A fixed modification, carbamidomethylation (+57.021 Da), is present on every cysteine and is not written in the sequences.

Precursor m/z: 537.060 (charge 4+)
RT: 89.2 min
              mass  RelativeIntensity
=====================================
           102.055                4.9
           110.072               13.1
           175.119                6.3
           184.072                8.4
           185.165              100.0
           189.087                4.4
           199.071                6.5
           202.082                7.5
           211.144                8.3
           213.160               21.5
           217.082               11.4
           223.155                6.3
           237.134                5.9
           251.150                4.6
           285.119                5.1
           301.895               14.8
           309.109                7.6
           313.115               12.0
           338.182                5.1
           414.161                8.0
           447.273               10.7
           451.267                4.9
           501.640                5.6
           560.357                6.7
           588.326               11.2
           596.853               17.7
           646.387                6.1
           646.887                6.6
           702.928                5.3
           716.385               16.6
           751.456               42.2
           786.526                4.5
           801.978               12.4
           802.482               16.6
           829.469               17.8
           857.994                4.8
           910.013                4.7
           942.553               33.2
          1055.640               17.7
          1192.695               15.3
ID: LVGGSETPLVHIIIQHIYR
How sure: confident, 99%
Other candidates: none close
Mods: none | Chemical formula: C99H161N27O26 | Monoisotopic mass: 2144.2106 Da | From protein: E3 ubiquitin-protein ligase LNX (LNX1, Q8TBB1) | Measured neutral mass: 2144.211 Da | Order not fixed by the main ion series: L1-V2, S5-E6
Interpreted peaks:
175.119,y1 +R
338.182,y2 +Y
451.267,y3 +I
588.326,y4 +H
716.385,y5 +Q
829.469,y6 +I
942.553,y7 +I
1055.640,y8 +I
1192.695,y9 +H
596.853,y9^2+
646.387,y10^2+ +V
702.928,y11^2+ +L
751.456,y12^2+ +P
801.978,y13^2+ +T
910.013,y15^2+ +SE
213.160,b2 +LV
857.994,y14-NH3^2+
185.165,a2
184.072,internal GGS-H2O
189.087,internal SE-CO
199.071,internal SE-H2O
202.082,internal GGS
211.144,internal PL
217.082,internal SE
223.155,internal HI-CO
237.134,internal VH
251.150,internal HI
447.273,internal PLVH
560.357,internal PLVHI
102.055,imm E
110.072,imm H
646.887,y10^2+ 13C
802.482,y13^2+ 13C

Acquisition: The sample under study is from Homo sapiens. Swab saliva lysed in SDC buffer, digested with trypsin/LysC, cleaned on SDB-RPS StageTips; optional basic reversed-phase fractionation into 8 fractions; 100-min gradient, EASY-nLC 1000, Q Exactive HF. Recorded for this sample: material: saliva; clinical group: healthy; fraction: 3. Proteins were cut into peptides with trypsin. Note that fragmentation was by HCD.